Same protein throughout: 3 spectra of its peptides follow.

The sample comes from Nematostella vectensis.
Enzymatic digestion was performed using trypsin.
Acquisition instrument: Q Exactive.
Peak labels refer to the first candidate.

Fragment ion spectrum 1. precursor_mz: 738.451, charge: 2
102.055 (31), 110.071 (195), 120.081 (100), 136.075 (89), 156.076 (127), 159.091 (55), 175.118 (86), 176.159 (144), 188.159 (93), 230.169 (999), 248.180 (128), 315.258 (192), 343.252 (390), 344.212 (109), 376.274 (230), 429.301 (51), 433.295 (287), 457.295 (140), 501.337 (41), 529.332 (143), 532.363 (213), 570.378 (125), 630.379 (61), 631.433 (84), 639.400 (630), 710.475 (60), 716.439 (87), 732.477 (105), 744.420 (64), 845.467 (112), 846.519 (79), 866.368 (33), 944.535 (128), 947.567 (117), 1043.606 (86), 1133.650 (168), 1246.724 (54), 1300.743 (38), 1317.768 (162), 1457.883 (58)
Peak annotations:
159.091 → Imm-W
230.169 → whole tag
315.258 → a1
343.252 → b1
376.274 → y1
433.295 → y2
501.337 → a2
529.332 → b2
532.363 → y3
630.379 → b3
631.433 → y4
732.477 → y5
744.420 → b4
845.467 → b5
846.519 → y6
944.535 → b6
947.567 → y7
1043.606 → b7
1133.650 → y8
ID: [TMT6plex]-LWTNTVVGK[TMT6plex]
Probability: 0.99

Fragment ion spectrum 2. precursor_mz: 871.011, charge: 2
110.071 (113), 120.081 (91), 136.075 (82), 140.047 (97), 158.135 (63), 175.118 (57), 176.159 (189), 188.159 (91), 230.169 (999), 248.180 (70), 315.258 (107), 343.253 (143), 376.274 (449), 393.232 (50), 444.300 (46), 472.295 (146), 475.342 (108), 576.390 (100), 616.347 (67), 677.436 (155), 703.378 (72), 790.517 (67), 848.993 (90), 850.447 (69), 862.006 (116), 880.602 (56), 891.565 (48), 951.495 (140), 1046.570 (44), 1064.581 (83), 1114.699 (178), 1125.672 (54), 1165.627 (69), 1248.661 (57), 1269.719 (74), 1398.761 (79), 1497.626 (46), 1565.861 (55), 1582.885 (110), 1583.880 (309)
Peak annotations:
120.081 → Imm-F
230.169 → whole tag
315.258 → a1
343.253 → b1
376.274 → y1
444.300 → a2
472.295 → b2
475.342 → y2
576.390 → y3
616.347 → b4
677.436 → y4
703.378 → b5
790.517 → y5
850.447 → b6
862.006 → prec-H2O^2
891.565 → y6
951.495 → b7
1046.570 → b8-H2O
1064.581 → b8
1125.672 → y8
1165.627 → b9
1248.661 → b10-H2O
1269.719 → y10
1398.761 → y11
ID: [TMT6plex]-LEGSSFTITTVK[TMT6plex]
Probability: 0.99

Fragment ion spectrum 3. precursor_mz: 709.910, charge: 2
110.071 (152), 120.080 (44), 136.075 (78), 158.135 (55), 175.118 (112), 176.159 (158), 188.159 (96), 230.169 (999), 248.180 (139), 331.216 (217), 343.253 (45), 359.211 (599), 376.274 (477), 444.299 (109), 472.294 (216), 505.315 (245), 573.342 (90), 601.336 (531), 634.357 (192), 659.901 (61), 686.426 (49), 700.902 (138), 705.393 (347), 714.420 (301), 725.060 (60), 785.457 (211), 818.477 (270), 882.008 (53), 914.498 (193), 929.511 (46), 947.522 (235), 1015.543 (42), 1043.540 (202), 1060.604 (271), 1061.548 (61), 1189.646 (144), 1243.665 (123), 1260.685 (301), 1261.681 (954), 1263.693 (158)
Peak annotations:
230.169 → whole tag
331.216 → a1
359.211 → b1
376.274 → y1
444.299 → a2
472.294 → b2
505.315 → y2
573.342 → a3
601.336 → b3
634.357 → y3
686.426 → a4
700.902 → prec-H2O^2
705.393 → y4
714.420 → b4
785.457 → b5
818.477 → y5
914.498 → b6
929.511 → y6-H2O
947.522 → y6
1015.543 → a7
1043.540 → b7
1060.604 → y7
ID: [TMT6plex]-EIEIAEEK[TMT6plex]
Probability: 0.99

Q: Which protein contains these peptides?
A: Myosin VIIa (NEMVEDRAFT_v1g122088, A7SKY6).